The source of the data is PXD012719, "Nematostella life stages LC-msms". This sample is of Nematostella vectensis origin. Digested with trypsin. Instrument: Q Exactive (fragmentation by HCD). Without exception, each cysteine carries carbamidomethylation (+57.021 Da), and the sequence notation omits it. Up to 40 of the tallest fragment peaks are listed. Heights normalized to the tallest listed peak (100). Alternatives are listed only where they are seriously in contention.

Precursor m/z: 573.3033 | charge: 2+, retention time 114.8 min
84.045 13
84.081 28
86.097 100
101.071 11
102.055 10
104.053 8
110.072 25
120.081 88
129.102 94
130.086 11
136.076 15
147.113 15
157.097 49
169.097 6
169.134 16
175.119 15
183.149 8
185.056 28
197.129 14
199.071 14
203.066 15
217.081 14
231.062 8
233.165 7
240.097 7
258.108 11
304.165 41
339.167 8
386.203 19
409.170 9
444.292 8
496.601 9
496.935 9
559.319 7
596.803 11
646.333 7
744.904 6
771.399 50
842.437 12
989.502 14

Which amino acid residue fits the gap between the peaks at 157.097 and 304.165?
Gap 147.068: phenylalanine (F), residue mass 147.068.

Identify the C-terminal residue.
It is arginine (R).

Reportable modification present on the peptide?
Yes, namely carbamylation on the N-terminus.

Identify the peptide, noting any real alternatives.
(+43.01)-IFAPDDVVAR
Confidence: 0.85
Alternative assignments: something else 0.15

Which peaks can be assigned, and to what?
* 86.10 = imm. L/I
* 129.10 = a1
* 120.08 = imm. F
* 771.40 = y7
* 157.10 = b1
* 304.17 = b2
* 386.20 = y7²⁺
* 175.12 = y1
* 203.07 = internal-DD-CO
* 989.50 = y9
* 842.44 = y8
* 444.29 = y4
* 231.06 = internal-DD
* 559.32 = y5
* 169.10 = internal-AP

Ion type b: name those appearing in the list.
b1 and b2.